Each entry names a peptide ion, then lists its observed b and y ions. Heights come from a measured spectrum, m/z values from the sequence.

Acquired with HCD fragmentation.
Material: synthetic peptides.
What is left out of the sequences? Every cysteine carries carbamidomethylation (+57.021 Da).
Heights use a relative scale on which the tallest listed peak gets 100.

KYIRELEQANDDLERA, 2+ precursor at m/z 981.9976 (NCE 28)
• 1475.713 = 14 b12
• 1360.686 = 27 b11
• 1273.602 = 7 y11
• 1160.518 = 2 y10
• 1131.616 = 5 b9
• 1031.475 = 25 y9
• 937.474 = 45 b15^2
• 932.520 = 32 b7
• 917.950 = 9 y15^2
• 903.417 = 7 y8
• 859.423 = 7 b14^2
• 836.418 = 5 y14^2
• 832.380 = 5 y7
• 803.477 = 2 b6
• 794.902 = 5 b13^2
• 738.360 = 7 b12^2
• 690.393 = 5 b5
• 603.310 = 89 y5
• 561.351 = 14 b4
• 488.283 = 100 y4
• 375.199 = 7 y3
• 246.156 = 27 y2

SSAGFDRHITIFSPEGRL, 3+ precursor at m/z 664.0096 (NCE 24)
• 1019.552 = 30 y9
• 918.504 = 20 y8
• 908.479 = 20 y16^2
• 872.960 = 20 y15^2
• 858.385 = 20 b8
• 805.420 = 60 y7
• 713.402 = 10 y12^2
• 710.354 = 20 b13^2
• 666.838 = 30 b12^2
• 658.352 = 100 y6
• 593.304 = 40 b11^2
• 571.320 = 50 y5
• 536.762 = 60 b10^2
• 486.238 = 30 b9^2
• 429.696 = 20 b8^2
• 132.102 = 20 y1

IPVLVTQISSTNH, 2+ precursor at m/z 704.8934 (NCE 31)
• 1295.695 = 10 y12
• 1198.643 = 27 y11
• 1099.574 = 62 y10
• 986.490 = 53 y9
• 887.422 = 87 y8
• 864.555 = 4 b8
• 786.374 = 9 y7
• 751.471 = 11 b7
• 658.315 = 38 y6
• 648.351 = 39 y12^2
• 623.413 = 4 b6
• 545.231 = 42 y5
• 522.365 = 14 b5
• 458.199 = 19 y4
• 423.297 = 25 b4
• 371.167 = 12 y3
• 310.213 = 100 b3
• 270.120 = 17 y2
• 211.144 = 54 b2
• 156.077 = 29 y1

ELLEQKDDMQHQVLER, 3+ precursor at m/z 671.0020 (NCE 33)
• 1398.679 = 6 y11
• 1270.584 = 19 y10
• 1230.567 = 5 b10
• 1155.557 = 11 y9
• 1102.509 = 5 b9
• 1040.531 = 16 y8
• 971.468 = 8 b8
• 909.490 = 18 y7
• 884.936 = 55 y14^2
• 856.441 = 4 b7
• 828.394 = 46 y13^2
• 781.432 = 71 y6
• 763.873 = 27 y12^2
• 748.346 = 6 b12^2
• 699.843 = 57 y11^2
• 684.317 = 8 b11^2
• 644.373 = 86 y5
• 635.796 = 31 y10^2
• 578.282 = 19 y9^2
• 520.769 = 18 y8^2
• 516.314 = 61 y4
• 485.261 = 5 b4
• 455.249 = 2 y7^2
• 417.246 = 33 y3
• 391.219 = 44 y6^2
• 356.218 = 14 b3
• 304.162 = 13 y2
• 243.134 = 100 b2
• 175.119 = 41 y1

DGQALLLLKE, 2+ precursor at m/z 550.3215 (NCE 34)
• 927.587 = 2 y8
• 824.488 = 2 b8
• 799.529 = 37 y7
• 728.492 = 25 y6
• 711.404 = 8 b7
• 615.408 = 37 y5
• 598.320 = 14 b6
• 502.324 = 33 y4
• 485.235 = 17 b5
• 464.297 = 2 y8^2
• 389.239 = 41 y3
• 372.151 = 39 b4
• 301.114 = 57 b3
• 276.155 = 100 y2
• 173.056 = 27 b2
• 148.060 = 91 y1

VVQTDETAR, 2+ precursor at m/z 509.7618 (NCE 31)
• 919.448 = 11 y8
• 820.380 = 100 y7
• 692.321 = 89 y6
• 591.273 = 32 y5
• 476.246 = 24 y4
• 460.228 = 4 y8^2
• 410.693 = 3 y7^2
• 347.204 = 18 y3
• 327.203 = 5 b3
• 246.156 = 10 y2
• 199.144 = 27 b2
• 175.119 = 17 y1

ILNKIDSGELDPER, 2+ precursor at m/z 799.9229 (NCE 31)
• 1372.670 = 10 y12
• 1198.631 = 21 b11
• 1130.532 = 55 y10
• 1017.448 = 70 y9
• 902.421 = 22 y8
• 815.389 = 9 y7
• 743.381 = 10 y13^2
• 697.424 = 9 b6
• 686.839 = 43 y12^2
• 629.817 = 20 y11^2
• 582.397 = 23 b5
• 516.241 = 6 y4
• 469.313 = 14 b4
• 401.214 = 100 y3
• 341.218 = 11 b3
• 227.175 = 19 b2
• 175.119 = 15 y1

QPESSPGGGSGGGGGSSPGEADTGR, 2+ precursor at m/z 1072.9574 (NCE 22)
• 1616.690 = 22 y20
• 1055.439 = 44 b13
• 895.880 = 11 y22^2
• 889.401 = 11 y9
• 852.364 = 11 y21^2
• 808.848 = 100 y20^2
• 802.369 = 67 y8
• 519.252 = 22 y5
• 333.188 = 22 y3

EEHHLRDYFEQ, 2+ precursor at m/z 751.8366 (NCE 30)
• 1356.597 = 31 b10
• 1244.581 = 8 y9
• 1227.554 = 29 b9
• 1107.522 = 100 y8
• 1080.486 = 24 b8
• 970.463 = 78 y7
• 917.422 = 20 b7
• 857.379 = 49 y6
• 802.395 = 10 b6
• 687.315 = 15 y10^2
• 678.802 = 100 b10^2
• 646.294 = 7 b5
• 622.794 = 97 y9^2
• 614.281 = 56 b9^2
• 586.251 = 7 y4
• 554.265 = 25 y8^2
• 540.747 = 39 b8^2
• 533.210 = 29 b4
• 459.215 = 25 b7^2
• 423.187 = 8 y3
• 396.151 = 68 b3
• 276.119 = 17 y2
• 147.076 = 92 y1